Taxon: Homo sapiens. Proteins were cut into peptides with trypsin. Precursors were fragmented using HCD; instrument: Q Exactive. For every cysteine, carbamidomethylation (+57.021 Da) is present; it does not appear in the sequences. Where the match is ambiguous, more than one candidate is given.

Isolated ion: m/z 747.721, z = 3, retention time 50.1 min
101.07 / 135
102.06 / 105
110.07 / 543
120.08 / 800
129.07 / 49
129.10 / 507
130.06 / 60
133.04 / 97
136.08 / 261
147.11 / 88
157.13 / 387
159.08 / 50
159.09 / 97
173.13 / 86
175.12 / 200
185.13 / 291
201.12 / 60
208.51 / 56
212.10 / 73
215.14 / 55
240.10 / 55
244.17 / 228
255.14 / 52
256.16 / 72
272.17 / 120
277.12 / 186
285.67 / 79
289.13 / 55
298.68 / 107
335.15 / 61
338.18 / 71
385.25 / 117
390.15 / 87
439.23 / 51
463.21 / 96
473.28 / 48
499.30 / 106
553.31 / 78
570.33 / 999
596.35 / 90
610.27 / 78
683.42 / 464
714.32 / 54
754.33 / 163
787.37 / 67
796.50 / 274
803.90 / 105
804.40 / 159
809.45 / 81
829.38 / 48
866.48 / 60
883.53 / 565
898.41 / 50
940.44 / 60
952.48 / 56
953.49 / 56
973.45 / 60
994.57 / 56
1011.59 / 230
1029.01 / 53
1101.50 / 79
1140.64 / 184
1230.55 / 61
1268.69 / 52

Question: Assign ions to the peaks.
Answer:
- 175.12: y1 +R
- 473.28: y4 +NLA
- 570.33: y5 +P
- 285.67: y5++
- 683.42: y6 +I
- 796.50: y7 +I
- 883.53: y8 +S
- 1011.59: y9 +Q
- 1140.64: y10 +E
- 1268.69: y11 +Q
- 1029.01: y17++
- 185.13: b2 +AL
- 256.16: b3 +A
- 787.37: b7
- 973.45: b8 +W
- 1101.50: b9 +Q
- 1230.55: b10 +E
- 553.31: y5-NH3
- 994.57: y9-NH3
- 714.32: b12-H2O++
- 157.13: a2
- 173.13: internal SI-CO
- 201.12: internal SI
- 212.10: internal PN
- 289.13: internal CK
- 101.07: imm(Q)
- 102.06: imm(E)
- 133.04: imm(C(cam))
- 159.09: imm(W)

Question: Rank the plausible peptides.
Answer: ALANCKEWQEQSIIPNLAR (99%)